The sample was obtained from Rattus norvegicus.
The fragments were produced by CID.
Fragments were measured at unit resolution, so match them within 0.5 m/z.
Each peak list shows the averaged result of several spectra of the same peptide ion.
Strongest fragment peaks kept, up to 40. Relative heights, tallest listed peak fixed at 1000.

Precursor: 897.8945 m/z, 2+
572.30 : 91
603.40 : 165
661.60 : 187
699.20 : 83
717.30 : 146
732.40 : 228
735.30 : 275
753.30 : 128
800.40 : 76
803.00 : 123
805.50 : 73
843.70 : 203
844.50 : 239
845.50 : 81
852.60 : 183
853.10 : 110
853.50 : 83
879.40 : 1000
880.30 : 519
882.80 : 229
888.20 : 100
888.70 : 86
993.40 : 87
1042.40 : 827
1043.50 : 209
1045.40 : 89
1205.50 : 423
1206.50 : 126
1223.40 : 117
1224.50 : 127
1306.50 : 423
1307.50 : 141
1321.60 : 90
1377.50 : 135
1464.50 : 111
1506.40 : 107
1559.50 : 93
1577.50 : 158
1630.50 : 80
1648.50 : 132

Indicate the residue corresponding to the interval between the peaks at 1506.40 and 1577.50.
The gap equals 71.10 and corresponds to alanine (A), which has a residue mass of 71.04.

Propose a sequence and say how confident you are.
DGSASATYYFEDQAAAK
Match probability: 99%

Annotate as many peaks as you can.
b7-H2O 572.30; y6 or y10++ 603.40; y7 732.40; b8-H2O 735.30; b8 753.30; y15-H2O++ 803.00; y8 879.40; y8 isotope 880.30; prec-H2O++ 888.70; y9 1042.40; y9 isotope 1043.50; b10-H2O 1045.40; y10 1205.50; y10 isotope 1206.50; y11 1306.50; y12 1377.50; y13 1464.50; b14 1506.40; b15-H2O 1559.50; b15 1577.50; b16-H2O 1630.50; b16 1648.50